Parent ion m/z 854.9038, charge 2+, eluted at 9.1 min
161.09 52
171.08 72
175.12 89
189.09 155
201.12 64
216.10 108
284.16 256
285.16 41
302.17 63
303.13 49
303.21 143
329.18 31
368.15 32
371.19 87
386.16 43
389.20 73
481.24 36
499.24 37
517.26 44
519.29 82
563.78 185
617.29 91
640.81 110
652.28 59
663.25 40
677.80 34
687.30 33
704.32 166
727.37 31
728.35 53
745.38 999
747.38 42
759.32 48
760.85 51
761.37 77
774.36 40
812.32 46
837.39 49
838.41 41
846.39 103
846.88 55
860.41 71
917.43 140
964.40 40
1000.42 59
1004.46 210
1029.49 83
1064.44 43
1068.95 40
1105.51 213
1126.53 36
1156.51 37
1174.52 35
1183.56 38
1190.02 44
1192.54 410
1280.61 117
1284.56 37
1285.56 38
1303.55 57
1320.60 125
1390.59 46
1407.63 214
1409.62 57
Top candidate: STISQSTSGDPETDRK, firm
Monoisotopic mass: 1707.7911 Da | Precursor error: +1.1 ppm | Share of listed intensity explained: 67% | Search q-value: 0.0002 | Protein match: Eukaryotic translation initiation factor 2A (EIF2A, A0AAA9SB04)
Marked peaks:
303.21: y2
519.29: y4
745.38: y6
860.41: y7
917.43: y8
1004.46: y9
1105.51: y10
1192.54: y11
1320.60: y12
1407.63: y13
704.32: y13++
760.85: y14++
189.09: b2
302.17: b3
389.20: b4
517.26: b5
727.37: y6-H2O
728.35: y6-NH3
1174.52: y11-H2O
652.28: y12-NH3++
171.08: b2-H2O
284.16: b3-H2O
371.19: b4-H2O
774.36: b8-H2O
161.09: a2
846.39: parent-NH3++
201.12: internal-IS
216.10: internal-SQ

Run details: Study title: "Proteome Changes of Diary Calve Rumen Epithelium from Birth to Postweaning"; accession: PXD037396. Organism(s): Bos taurus. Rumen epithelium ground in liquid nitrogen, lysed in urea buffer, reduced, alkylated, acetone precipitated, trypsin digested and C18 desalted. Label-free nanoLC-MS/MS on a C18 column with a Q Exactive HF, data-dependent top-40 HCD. The sample: strain: Holstein; material: rumen epithelium. Digestion: trypsin. Instrument and fragmentation method: Q Exactive HF, HCD.